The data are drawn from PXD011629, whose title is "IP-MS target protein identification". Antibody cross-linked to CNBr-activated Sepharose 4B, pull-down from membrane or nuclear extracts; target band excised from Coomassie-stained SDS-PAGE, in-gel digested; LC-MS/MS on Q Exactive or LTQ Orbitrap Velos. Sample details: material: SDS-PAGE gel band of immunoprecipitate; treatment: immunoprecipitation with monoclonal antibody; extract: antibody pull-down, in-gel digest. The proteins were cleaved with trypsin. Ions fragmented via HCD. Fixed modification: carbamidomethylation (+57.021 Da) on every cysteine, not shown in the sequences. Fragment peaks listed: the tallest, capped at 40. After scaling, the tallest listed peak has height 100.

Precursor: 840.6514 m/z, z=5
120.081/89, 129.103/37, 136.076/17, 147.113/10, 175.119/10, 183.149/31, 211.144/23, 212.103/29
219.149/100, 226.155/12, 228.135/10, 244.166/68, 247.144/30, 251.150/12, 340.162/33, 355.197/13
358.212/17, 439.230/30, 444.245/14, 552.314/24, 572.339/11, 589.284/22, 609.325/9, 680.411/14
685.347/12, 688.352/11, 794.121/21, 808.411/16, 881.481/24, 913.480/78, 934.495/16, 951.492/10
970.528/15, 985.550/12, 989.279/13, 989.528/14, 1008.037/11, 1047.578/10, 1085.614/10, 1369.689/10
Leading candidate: VFPNQVLKPFLEDSKYQNLLPLFVGHNM[Oxidation]LLVSEEPK
Certainty: 60%
Peak annotations: y1 +K = 147.113 | y2 +P = 244.166 | y5 +SEE = 589.284 | y6 +V = 688.352 | y12 = 1369.689 | y12^2+ = 685.347 | y14^2+ +FV = 808.411 | y16^2+ +PL = 913.480 | y16^3+ = 609.325 | b2 +VF = 247.144 | y1-H2O = 129.103 | y2-H2O = 226.155 | y3-H2O = 355.197 | y16-CH4SO^2+ = 881.481 | a2 = 219.149 | int(LP-CO) = 183.149 | int(LP) = 211.144 | int(PN) = 212.103 | int(QV) = 228.135 | int(PNQ) = 340.162 | int(PFL) = 358.212 | int(PNQV) = 439.230 | int(PNQVL) = 552.314 | int(PNQVLK) = 680.411 | F immonium = 120.081 | Y immonium = 136.076